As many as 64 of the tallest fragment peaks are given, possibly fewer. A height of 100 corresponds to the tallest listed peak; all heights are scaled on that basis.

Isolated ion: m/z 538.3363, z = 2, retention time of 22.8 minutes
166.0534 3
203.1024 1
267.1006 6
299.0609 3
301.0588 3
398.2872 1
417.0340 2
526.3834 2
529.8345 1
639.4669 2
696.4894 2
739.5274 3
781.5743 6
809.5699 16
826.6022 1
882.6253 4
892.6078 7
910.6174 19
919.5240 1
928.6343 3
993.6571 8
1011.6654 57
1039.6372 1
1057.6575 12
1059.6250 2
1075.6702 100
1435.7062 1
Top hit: RIKKLGLTM(+15.99)
Match confidence: confident, 99%
Alternative assignments: none
Formula: C47H90N14O12S
Monoisotopic mass: 1074.6583 Da
Precursor error: -0.3 ppm
Share of listed intensity explained: 63%
Backbone bonds with an ion: 6 of 8
Residues whose order the peaks leave open: R1-K3
Fragment annotation:
1075.6702: parent
910.6174: b8
809.5699: b7
892.6078: b8-H2O
267.1006: y2
781.5743: a7
882.6253: a8
166.0534: y1
639.4669: b5
696.4894: b6
526.3834: b4
398.2872: b3
203.1024: y2-CH4SO

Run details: Species of origin: Homo sapiens. Sample details: strain: C1R.B*07:02; material: B-lymphoblastoid cells; genotype: transfected with HLA-B*07:02; treatment: uninfected; extract: HLA class I peptides immunopurified with W6/32 antibody; fraction: pool 7. The samples were not digested with a protease. Mass spectrometer: Q Exactive.